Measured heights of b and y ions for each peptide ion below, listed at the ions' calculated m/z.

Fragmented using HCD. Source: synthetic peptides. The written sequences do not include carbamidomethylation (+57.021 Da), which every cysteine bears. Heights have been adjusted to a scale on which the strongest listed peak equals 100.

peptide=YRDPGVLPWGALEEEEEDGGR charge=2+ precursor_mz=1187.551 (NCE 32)
175.12  21% = y1
289.16  84% = y3
320.17  11% = b2
404.19  10% = y4
435.20  100% = b3
533.23  10% = y5
589.27  4% = b5
662.27  11% = y6
688.34  7% = b6
791.32  9% = y7
801.43  20% = b7
920.36  10% = y8
970.46  4% = y18++
1084.56  9% = b9
1141.58  5% = b10
1212.62  4% = b11
1233.52  4% = y11
1454.74  7% = b13
1573.68  26% = y14
1583.79  7% = b14
1841.87  7% = b16
1939.90  39% = y18

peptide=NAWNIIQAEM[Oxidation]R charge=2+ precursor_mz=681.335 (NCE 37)
175.12  38% = y1
186.09  60% = b2
322.15  23% = y2
372.17  100% = b3
451.20  10% = y3
486.21  33% = b4
522.23  27% = y4
588.80  4% = y9++
599.29  19% = b5
650.29  54% = y5
763.38  75% = y6
876.46  23% = y7
990.50  31% = y8
1176.58  6% = y9

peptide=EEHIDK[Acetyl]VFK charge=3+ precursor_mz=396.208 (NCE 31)
147.11  67% = y1
294.18  100% = y2
393.25  24% = y3
396.15  13% = b3
396.24  5% = y6++
464.77  2% = y7++
509.24  2% = b4
563.36  15% = y4
678.38  39% = y5
791.47  3% = y6
794.37  5% = b6

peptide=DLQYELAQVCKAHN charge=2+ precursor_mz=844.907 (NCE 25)
229.12  27% = b2
270.12  45% = y2
341.16  27% = y3
357.18  91% = b3
469.25  18% = y4
520.24  36% = b4
629.28  64% = y5
649.28  55% = b5
666.82  55% = y11++
728.35  45% = y6
730.85  55% = y12++
762.37  36% = b6
778.88  100% = b13++
787.39  36% = y13++
833.40  36% = b7
856.41  55% = y7
927.45  82% = y8
961.46  9% = b8
1040.53  55% = y9
1060.53  18% = b9
1169.57  36% = y10
1332.64  27% = y11
1419.69  9% = b12

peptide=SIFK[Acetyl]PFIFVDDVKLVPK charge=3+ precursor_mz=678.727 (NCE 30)
147.11  4% = y1
201.12  31% = b2
244.17  66% = y2
342.24  3% = y6++
343.23  7% = y3
348.19  8% = b3
456.32  3% = y4
457.27  1% = y8++
506.81  4% = y9++
518.30  9% = b4
580.34  6% = y10++
584.41  4% = y5
636.88  9% = y11++
683.48  5% = y6
710.42  7% = y12++
758.94  100% = y13++
798.51  4% = y7
844.00  16% = y14++
875.50  1% = b7
913.54  18% = y8
917.53  10% = y15++
1012.60  13% = y9
1159.67  25% = y10
1272.76  10% = y11
1419.82  1% = y12
1516.88  13% = y13

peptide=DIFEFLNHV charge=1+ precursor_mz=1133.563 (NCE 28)
229.12  10% = b2
255.15  94% = y2
369.19  100% = y3
376.19  29% = b3
482.27  44% = y4
505.23  77% = b4
629.34  51% = y5
652.30  77% = b5
758.38  18% = y6
765.38  46% = b6
879.42  18% = b7
905.45  28% = y7
1016.48  97% = b8
1018.54  14% = y8

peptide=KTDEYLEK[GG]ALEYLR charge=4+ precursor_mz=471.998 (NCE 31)
175.12  32% = y1
226.14  6% = y3++
230.15  4% = b2
288.20  33% = y2
345.18  10% = b3
398.20  2% = b9+++
451.27  100% = y3
474.22  41% = b4
503.79  21% = y7++
533.26  2% = b12+++
561.28  6% = b8++
568.31  11% = y8++
580.31  85% = y4
596.80  5% = b9++
624.85  12% = y9++
637.28  73% = b5
653.34  2% = b10++
693.39  32% = y5
750.37  23% = b6
764.43  44% = y6
879.41  17% = b7
1006.57  5% = y7

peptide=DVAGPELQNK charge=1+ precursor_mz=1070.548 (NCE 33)
147.11  2% = y1
215.10  12% = b2
261.16  35% = y2
286.14  8% = b3
343.16  18% = b4
389.21  46% = y3
502.30  72% = y4
569.26  30% = b6
631.34  6% = y5
682.34  38% = b7
728.39  68% = y6
785.42  100% = y7
810.40  15% = b8
856.45  68% = y8
924.44  5% = b9
955.52  20% = y9